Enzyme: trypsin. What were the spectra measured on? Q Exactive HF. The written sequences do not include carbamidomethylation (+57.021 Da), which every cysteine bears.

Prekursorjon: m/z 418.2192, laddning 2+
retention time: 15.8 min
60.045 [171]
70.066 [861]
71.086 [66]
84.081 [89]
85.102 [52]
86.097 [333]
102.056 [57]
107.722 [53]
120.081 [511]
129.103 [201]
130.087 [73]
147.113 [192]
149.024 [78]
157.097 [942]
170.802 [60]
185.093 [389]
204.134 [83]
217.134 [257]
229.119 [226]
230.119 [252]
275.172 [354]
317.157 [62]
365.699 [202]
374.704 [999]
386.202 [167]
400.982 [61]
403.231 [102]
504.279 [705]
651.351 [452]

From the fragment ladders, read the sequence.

Precursor m/z = 418.2192, charge = 2+, neutral mass = 834.424 Da.

Here is the y series, read from the C-terminus and starting from water plus a proton (19.018):
y1 147.113: +128.095 = K
y2 204.134: +57.021 = G
y3 275.172: +71.038 = A
y4 403.231: +128.059 = Q
y5 504.279: +101.048 = T
y6 651.351: +147.072 = F
Intact peptide (MH+) less the final y ion: 184.08 = tentatively P + S, order unknown

These steps get as far as <gap 184.08>FTQAGK, leaving the gaps open.

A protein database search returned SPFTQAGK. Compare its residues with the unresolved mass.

Gap 184.08 -> SP (184.085)
Whole peptide: calculated 834.424 Da, measured 834.424.

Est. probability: 0.99
Annotation:
  147.113 y1
  204.134 y2
  275.172 y3
  403.231 y4
  504.279 y5
  651.351 y6
  374.704 y7^2+
  185.093 b2
  129.103 y1-18
  130.087 y1-17
  386.202 y4-17
  365.699 y7-18^2+
  60.045 a1
  157.097 a2
  70.066 imm. P
  84.081 imm. K-17
  120.081 imm. F